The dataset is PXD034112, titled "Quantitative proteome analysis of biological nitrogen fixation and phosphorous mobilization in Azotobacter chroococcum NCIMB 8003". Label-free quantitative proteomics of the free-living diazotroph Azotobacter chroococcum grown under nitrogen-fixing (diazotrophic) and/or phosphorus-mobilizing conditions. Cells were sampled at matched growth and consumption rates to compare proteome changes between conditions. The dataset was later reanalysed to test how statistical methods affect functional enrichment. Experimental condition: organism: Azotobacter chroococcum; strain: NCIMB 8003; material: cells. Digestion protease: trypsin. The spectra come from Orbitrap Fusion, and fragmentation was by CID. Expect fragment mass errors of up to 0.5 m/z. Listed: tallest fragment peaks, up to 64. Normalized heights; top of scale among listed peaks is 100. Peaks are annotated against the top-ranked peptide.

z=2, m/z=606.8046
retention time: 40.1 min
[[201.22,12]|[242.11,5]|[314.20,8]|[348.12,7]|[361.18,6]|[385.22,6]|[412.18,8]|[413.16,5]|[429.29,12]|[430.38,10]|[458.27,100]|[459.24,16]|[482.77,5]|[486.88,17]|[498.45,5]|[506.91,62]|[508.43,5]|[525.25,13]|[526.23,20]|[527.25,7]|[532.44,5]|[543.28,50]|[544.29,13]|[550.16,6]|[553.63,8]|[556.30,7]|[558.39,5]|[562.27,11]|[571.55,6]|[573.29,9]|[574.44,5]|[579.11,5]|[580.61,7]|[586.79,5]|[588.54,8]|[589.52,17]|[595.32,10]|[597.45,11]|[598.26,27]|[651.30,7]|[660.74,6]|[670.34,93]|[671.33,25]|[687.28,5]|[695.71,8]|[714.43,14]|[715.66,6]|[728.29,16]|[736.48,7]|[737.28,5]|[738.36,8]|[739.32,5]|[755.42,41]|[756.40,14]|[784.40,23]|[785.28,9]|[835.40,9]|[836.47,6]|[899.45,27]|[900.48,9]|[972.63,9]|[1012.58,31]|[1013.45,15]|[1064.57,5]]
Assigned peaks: y_3+ 361.18, y_4+ 458.27, y_5+ 573.29, y_6+ 670.34, y_7+ 784.40, y_8+ 899.45, y_9+ 1012.58, y_9++ 506.91, b_2+ 201.22, b_3+ 314.20, b_4+ 429.29, b_5+ 543.28, b_7+ 755.42, b_5-H2O+ 525.25, b_5-NH3+ 526.23, b_7-NH3+ 738.36, b_8-NH3+ 835.40, y_4+ M+1 459.24, b_5-NH3+ M+1 527.25, b_5+ M+1 544.29, y_6+ M+1 671.33, b_7+ M+1 756.40, y_7+ M+1 785.28, b_8-NH3+ M+1 836.47, y_8+ M+1 900.48, y_9+ M+1 1013.45
Candidate: TVLDNPDPRDA (firm)
Elemental formula: C50H81N15O20
Calculated mass: 1211.5782 Da
Intensity explained: 67%
Precursor neutral mass: 1211.595 Da